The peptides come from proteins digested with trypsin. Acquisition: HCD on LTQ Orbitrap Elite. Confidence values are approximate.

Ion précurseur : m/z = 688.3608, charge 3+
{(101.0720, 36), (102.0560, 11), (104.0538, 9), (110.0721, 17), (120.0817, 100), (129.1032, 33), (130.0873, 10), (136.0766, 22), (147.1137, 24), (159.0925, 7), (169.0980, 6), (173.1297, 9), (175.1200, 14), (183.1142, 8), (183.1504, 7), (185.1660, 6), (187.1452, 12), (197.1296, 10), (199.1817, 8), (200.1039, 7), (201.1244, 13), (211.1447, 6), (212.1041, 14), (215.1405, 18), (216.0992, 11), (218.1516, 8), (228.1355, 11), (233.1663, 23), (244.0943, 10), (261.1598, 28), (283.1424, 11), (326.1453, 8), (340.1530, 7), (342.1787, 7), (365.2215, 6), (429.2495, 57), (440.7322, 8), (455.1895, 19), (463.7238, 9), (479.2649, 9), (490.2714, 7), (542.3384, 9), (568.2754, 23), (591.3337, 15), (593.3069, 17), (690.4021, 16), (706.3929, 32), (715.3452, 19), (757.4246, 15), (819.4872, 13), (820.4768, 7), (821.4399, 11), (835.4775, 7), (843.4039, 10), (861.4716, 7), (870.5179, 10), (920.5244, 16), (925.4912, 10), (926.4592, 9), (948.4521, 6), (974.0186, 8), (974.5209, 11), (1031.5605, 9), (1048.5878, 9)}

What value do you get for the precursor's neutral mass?
2062.061 Da. Working: subtract the proton mass 1.00728 from the m/z, then multiply by 3.

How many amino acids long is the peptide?
It contains 18 residues.

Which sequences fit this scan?
#1 TSHELFQTAQTILNNFAK 99%

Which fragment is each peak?
101.0720: Imm-Q | 102.0560: Imm-E | 110.0721: Imm-H | 120.0817: Imm-F | 129.1032: y1-H2O | 130.0873: y1-NH3 | 147.1137: y1 | 183.1142: y3 2+ | 187.1452: TI-CO internal | 197.1296: TI-H2O internal | 200.1039: AQ internal | 201.1244: y2-NH3 | 215.1405: TI internal | 218.1516: y2 | 228.1355: LN internal | 233.1663: LF-CO internal | 261.1598: LF internal | 326.1453: b3 | 342.1787: LNN internal | 365.2215: y3 | 455.1895: b4 | 463.7238: b8-H2O 2+ | 479.2649: y4 | 490.2714: LFQT internal | 568.2754: b5 | 593.3069: y5 | 706.3929: y6 | 715.3452: b6 | 843.4039: b7 | 920.5244: y8 | 1031.5605: y9-NH3 | 1048.5878: y9

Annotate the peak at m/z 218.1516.
The identity of the m/z 218.1516 peak is y2: the last 2 residues (AK), charge 1+.

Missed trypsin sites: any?
No missed cleavages.

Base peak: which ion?
Peak m/z 120.0817 -> Imm-F: the immonium ion of phenylalanine.

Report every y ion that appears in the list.
y1, y2, y3, y4, y5, y6, y8 and y9.